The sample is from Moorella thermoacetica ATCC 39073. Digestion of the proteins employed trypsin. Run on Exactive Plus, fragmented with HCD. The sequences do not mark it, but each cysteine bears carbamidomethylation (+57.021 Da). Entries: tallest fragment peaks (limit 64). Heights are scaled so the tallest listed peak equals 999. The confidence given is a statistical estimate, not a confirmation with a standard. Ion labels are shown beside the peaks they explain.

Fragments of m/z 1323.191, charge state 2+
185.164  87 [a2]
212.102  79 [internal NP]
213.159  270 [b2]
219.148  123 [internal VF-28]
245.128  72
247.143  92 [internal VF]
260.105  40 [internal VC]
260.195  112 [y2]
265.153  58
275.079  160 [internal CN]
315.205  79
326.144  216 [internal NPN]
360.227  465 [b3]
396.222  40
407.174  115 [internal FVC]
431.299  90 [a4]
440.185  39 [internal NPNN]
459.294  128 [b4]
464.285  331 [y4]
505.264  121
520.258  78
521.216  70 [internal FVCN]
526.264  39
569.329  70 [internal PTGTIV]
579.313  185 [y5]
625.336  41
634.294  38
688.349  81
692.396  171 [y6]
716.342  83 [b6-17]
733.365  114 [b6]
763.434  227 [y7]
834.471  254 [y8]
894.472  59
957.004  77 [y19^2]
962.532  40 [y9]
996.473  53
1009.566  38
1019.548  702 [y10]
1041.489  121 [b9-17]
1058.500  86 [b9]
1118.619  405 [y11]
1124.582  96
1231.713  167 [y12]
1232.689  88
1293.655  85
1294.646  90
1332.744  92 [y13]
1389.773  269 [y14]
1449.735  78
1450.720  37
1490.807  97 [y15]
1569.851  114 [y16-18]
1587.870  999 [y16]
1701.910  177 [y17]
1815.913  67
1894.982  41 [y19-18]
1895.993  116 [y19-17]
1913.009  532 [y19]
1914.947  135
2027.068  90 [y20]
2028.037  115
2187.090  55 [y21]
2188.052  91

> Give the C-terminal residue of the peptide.
Lysine (K)

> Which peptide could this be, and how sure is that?
  LVFVCNPNNPTGTIVGQAALDGFLK, probability 99%

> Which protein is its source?
Histidinol-phosphate aminotransferase (hisC, Q2RL44), residues 179 to 203 (other genes whose proteins hold it: 1).

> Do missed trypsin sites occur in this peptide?
No missed cleavages.